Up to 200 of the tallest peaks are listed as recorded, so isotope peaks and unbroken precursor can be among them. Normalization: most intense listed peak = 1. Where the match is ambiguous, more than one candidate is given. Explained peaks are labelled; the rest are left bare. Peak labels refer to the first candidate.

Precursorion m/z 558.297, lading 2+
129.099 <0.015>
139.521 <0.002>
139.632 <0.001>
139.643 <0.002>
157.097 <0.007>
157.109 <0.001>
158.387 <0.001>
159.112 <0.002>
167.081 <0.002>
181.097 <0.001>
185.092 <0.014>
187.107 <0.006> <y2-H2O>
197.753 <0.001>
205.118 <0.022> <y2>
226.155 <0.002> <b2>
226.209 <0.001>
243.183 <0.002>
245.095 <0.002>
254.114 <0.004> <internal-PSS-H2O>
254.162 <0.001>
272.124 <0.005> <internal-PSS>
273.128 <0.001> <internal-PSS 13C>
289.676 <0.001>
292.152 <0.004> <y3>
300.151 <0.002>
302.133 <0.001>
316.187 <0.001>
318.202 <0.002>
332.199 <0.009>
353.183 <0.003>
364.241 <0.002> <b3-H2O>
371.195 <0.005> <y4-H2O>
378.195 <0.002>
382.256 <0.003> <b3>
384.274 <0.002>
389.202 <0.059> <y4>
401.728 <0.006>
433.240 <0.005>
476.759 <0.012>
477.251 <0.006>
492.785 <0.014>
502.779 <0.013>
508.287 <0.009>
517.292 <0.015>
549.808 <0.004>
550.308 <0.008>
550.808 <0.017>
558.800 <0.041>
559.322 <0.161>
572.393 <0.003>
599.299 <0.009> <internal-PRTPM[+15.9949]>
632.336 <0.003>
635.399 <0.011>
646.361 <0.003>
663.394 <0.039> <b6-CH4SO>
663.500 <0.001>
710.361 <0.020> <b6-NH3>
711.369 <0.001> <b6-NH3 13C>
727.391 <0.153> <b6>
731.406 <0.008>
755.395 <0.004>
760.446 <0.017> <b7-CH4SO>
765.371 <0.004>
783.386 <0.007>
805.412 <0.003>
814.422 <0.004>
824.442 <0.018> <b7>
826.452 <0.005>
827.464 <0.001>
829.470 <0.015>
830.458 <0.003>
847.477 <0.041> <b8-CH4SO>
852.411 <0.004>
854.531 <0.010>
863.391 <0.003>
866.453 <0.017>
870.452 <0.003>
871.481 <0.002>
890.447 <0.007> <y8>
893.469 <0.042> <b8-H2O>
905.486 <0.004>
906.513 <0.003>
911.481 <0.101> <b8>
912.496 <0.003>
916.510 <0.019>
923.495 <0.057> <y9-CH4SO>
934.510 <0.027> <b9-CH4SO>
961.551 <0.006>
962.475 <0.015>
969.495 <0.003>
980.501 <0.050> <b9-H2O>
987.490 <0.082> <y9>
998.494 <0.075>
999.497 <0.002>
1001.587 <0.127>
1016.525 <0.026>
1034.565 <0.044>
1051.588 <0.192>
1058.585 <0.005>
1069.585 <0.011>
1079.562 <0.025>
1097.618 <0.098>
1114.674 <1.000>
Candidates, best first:
  KPRTPM[+15.9949]PSSV - 99%
Mods: oxidation on M6 | Monoisotopic mass: 1114.5805 Da | Matched intensity: 26% | Backbone bonds with an ion: 6 of 9 | Source protein: Nuclear distribution protein nudE homolog 1 (NDE1, Q9NXR1) | Protein positions: 188-197 | Observed mass: 1114.579 Da

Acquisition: In terms of species, the sample is from Homo sapiens. Sample conditions: strain: C1R.B*07:02; material: B-lymphoblastoid cells; genotype: transfected with HLA-B*07:02; treatment: uninfected; extract: HLA class I peptides immunopurified with W6/32 antibody; fraction: pool 9. Protease digestion: not performed. Source instrument: Q Exactive.